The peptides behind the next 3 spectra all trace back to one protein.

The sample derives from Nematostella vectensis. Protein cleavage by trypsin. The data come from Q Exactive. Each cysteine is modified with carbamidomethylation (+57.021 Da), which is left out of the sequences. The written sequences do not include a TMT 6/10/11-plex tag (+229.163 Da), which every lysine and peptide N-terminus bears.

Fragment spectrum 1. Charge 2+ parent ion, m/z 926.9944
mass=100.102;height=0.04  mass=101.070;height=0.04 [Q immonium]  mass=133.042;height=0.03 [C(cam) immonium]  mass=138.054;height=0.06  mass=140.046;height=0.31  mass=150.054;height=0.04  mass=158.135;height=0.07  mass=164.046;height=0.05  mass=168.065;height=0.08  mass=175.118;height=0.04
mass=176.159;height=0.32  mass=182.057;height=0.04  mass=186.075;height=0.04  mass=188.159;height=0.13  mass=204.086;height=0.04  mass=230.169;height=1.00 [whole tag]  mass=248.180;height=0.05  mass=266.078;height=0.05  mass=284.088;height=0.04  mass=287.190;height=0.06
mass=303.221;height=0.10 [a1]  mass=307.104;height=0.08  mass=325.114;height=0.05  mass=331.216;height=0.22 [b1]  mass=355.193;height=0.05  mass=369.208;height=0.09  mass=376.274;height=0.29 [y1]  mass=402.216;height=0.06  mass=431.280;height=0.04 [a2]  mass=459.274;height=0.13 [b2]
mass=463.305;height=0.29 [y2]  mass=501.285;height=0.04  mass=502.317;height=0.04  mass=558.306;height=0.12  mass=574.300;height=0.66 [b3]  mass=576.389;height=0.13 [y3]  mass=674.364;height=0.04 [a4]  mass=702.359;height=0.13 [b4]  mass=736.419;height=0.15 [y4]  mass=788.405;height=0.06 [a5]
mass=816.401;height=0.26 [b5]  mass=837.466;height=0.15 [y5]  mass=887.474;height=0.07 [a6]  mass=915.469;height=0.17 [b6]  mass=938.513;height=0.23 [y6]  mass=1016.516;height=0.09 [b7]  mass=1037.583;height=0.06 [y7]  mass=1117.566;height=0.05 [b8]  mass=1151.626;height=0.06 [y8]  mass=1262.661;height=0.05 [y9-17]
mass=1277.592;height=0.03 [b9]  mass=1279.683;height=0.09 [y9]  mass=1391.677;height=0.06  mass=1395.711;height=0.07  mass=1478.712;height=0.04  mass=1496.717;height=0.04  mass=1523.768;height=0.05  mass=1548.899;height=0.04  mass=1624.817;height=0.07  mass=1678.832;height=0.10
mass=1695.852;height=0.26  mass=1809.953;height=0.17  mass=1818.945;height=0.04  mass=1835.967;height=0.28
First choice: TQDQNVTTCLSK
How sure: confident, 99%

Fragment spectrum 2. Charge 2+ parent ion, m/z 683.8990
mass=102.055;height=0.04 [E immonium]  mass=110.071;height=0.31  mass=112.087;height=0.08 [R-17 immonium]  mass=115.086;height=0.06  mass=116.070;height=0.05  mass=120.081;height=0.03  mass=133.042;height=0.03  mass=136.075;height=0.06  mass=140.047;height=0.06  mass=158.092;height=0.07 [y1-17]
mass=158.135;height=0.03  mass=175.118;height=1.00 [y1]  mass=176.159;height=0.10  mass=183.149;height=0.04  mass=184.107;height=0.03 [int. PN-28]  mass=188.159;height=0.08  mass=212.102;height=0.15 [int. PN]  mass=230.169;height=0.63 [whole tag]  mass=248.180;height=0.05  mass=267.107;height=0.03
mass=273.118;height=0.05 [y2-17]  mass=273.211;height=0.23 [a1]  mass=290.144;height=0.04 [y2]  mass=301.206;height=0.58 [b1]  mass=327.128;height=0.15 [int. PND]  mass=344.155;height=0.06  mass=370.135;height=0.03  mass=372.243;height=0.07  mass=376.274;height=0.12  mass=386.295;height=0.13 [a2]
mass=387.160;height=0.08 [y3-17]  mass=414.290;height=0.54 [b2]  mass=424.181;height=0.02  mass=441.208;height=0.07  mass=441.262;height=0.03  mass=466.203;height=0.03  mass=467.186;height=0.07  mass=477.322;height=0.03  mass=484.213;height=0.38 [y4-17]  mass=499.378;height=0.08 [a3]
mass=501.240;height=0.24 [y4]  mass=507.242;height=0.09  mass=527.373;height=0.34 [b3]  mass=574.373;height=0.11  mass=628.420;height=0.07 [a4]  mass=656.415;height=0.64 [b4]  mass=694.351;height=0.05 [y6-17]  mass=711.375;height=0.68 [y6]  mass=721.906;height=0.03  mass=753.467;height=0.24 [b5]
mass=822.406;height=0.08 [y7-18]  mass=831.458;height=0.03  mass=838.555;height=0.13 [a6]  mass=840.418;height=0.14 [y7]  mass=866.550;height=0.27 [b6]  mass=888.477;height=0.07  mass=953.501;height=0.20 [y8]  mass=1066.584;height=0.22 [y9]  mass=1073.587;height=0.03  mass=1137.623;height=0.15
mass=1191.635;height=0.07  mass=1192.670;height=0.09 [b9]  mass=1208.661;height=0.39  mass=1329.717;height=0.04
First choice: ALIEPIPNDR
How sure: confident, 99%

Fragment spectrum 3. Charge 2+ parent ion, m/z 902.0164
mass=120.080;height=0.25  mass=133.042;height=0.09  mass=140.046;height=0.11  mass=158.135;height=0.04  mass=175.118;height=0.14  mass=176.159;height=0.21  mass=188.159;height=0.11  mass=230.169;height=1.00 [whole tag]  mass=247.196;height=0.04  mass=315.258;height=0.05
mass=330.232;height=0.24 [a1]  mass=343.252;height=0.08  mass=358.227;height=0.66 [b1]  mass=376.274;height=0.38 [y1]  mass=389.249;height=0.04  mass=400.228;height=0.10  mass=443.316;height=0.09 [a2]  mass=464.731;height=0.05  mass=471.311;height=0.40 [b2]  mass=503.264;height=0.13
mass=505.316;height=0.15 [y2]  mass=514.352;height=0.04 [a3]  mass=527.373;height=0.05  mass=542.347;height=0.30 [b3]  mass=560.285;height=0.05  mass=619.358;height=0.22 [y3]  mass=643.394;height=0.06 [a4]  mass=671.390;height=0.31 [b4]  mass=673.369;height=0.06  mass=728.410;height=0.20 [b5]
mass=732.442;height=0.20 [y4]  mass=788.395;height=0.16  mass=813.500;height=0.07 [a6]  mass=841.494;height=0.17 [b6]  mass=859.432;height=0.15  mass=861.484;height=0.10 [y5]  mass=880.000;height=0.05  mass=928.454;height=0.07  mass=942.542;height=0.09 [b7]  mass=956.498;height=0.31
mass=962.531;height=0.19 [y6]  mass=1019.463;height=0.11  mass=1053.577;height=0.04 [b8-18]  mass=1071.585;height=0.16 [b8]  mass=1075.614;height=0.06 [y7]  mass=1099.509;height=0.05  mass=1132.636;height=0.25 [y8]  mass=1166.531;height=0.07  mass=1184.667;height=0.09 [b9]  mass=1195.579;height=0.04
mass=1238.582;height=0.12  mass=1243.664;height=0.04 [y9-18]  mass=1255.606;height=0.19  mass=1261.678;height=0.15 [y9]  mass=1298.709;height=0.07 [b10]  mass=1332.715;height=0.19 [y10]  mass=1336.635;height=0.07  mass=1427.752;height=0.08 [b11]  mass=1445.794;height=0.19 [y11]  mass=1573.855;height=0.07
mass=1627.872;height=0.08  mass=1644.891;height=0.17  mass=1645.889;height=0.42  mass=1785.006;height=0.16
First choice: QLAEGLTELNEK
How sure: confident, 99%

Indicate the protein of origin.
Uncharacterized protein (NEMVEDRAFT_v1g243995, A7SAL8).

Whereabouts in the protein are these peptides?
ALIEPIPNDR (74-83), QLAEGLTELNEK (158-169), TQDQNVTTCLSK (181-192).

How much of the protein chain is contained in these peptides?
34 of 294 residues, which is 12%.